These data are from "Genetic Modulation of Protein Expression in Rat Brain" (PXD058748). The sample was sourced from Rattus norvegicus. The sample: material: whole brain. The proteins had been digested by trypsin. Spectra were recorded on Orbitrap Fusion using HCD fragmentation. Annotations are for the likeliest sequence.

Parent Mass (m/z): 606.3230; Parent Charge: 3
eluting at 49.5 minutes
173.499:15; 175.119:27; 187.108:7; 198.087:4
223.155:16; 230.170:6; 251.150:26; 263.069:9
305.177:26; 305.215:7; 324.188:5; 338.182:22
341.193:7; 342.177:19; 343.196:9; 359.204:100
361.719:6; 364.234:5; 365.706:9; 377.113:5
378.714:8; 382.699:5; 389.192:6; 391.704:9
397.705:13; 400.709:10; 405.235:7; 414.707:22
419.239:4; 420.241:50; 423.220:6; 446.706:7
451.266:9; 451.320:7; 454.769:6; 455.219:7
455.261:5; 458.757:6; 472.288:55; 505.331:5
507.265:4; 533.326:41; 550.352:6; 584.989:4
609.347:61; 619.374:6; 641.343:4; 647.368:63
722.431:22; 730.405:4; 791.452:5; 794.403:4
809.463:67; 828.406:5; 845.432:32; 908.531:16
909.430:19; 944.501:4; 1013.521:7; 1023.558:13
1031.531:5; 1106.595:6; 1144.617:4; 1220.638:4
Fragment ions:
- 175.119: y1 +R
- 359.204: y3 +PS
- 472.288: y4 +L
- 609.347: y5 +H
- 305.177: y5 2+
- 722.431: y6 +L
- 361.719: y6 2+
- 809.463: y7 +S
- 405.235: y7 2+
- 908.531: y8 +V
- 454.769: y8 2+
- 1023.558: y9 +D
- 420.241: b1 +[TMTpro]-D
- 533.326: b2 +L
- 647.368: b3 +N
- 794.403: b4 +M[Oxidation]
- 909.430: b5 +D
- 341.193: y3-H2O
- 342.177: y3-NH3
- 455.261: y4-NH3
- 791.452: y7-H2O
- 1106.595: y10-CH4SO
- 1220.638: y11-CH4SO
- 730.405: b4-CH4SO
- 845.432: b5-CH4SO
- 944.501: b6-CH4SO
- 1031.531: b7-CH4SO
- 1144.617: b8-CH4SO
- 505.331: a2
- 619.374: a3
- 584.989: precursor-CH4SO 3+
- 187.108: internal VS
- 223.155: internal LH-CO
- 251.150: internal LH
- 263.069: internal M[Oxidation]D
- 338.182: internal SLH
- 364.234: internal LHL
- 377.113: internal NM[Oxidation]D
- 451.266: internal SLHL
- 305.215: whole tag
Potential peptides:
#1 [TMTpro]-DLNM[Oxidation]DVSLHLPSR (very high)
Formula: C71[13C]7H130N20[15N]2O25S; Theoretical neutral mass: 1815.9474 Da; Mass error: -0.1 ppm; Explained intensity: 81%; From protein: Complement C3 (C3, P01026); Location: 1291-1303; Species: Rattus norvegicus; Residues whose order the peaks leave open: P11-S12